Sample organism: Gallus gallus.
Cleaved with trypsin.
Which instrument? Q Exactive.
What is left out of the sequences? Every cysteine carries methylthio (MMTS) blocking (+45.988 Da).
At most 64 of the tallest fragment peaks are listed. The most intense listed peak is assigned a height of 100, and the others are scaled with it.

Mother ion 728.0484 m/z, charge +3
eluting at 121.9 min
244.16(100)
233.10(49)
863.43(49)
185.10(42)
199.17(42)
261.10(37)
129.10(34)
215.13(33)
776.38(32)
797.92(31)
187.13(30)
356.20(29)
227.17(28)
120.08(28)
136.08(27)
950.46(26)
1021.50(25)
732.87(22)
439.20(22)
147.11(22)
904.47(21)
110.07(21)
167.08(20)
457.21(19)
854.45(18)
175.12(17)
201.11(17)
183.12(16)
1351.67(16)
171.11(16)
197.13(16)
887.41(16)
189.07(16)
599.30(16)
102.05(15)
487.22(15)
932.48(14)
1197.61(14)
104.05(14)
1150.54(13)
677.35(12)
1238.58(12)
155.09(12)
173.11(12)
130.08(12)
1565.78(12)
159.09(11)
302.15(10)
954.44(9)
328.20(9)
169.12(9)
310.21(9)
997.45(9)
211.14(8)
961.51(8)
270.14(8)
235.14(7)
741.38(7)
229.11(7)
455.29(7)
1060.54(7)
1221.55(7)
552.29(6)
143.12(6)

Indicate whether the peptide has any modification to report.
No, none to report.

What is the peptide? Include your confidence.
#1 EMLTLLQGVHQGAGFQDIPK (0.99)

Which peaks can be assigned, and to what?
y1 +K 147.11, y2 +P 244.16, y9 932.48, y10 +Q 1060.54, y11 +H 1197.61, y11++ 599.30, y13++ +GV 677.35, y14++ +Q 741.38, y15++ +L 797.92, y16++ +L 854.45, y18++ +LT 961.51, y14-NH3++ 732.87, b4-H2O 457.21, b15-NH3 1565.78, a1 102.05, a2 233.10, immonium M 104.05, immonium H 110.07, immonium F 120.08

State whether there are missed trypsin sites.
Zero.